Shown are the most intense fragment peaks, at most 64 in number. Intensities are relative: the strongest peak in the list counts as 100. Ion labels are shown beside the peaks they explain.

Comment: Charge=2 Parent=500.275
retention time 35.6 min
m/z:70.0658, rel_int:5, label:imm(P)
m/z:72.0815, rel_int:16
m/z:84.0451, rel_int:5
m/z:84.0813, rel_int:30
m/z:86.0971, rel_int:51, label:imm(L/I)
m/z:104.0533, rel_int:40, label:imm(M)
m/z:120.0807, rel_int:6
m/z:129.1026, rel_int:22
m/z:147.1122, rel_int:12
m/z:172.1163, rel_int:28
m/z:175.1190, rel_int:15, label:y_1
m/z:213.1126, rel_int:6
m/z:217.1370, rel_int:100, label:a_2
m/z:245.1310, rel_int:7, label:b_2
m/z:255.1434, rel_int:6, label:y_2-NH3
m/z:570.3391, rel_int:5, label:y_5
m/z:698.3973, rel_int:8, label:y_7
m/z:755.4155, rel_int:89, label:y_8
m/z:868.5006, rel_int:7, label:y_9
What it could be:
1. MLGGALNAPR - 0.99
Mods: none | Molecular formula: C42H74N14O12S | Calculated monoisotopic mass: 998.5331 Da | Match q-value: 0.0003 | Order taken from the database: G4-A5, L6-P9

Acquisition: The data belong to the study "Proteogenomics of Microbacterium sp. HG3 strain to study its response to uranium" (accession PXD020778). The biological source of the sample is Microbacterium sp. Sample details: strain: HG3. The proteins had been digested by trypsin. Tandem mass spectra were obtained on Q Exactive HF.